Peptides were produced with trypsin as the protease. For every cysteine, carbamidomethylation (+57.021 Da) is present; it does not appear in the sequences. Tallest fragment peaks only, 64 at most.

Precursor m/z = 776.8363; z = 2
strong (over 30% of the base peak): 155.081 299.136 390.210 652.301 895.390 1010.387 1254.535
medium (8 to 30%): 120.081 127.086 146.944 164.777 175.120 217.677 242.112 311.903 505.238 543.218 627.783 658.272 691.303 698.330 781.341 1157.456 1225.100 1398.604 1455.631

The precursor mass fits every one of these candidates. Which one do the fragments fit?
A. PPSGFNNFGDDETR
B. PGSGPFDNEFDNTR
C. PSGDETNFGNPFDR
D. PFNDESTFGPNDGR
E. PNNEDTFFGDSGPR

B. Number of matched b and y ions: 2 for A, 14 for B, 3 for C, 2 for D and 2 for E.

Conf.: secure
Identified fragments: {"120.08": "F immonium", "127.09": "a2", "155.08": "b2", "175.12": "y1", "242.11": "b3", "299.14": "b4", "390.21": "y3", "505.24": "y4", "627.78": "y10^2+", "652.30": "y5", "658.27": "b7", "781.34": "y6", "895.39": "y7", "1254.54": "y10", "1398.60": "y12", "1455.63": "y13"}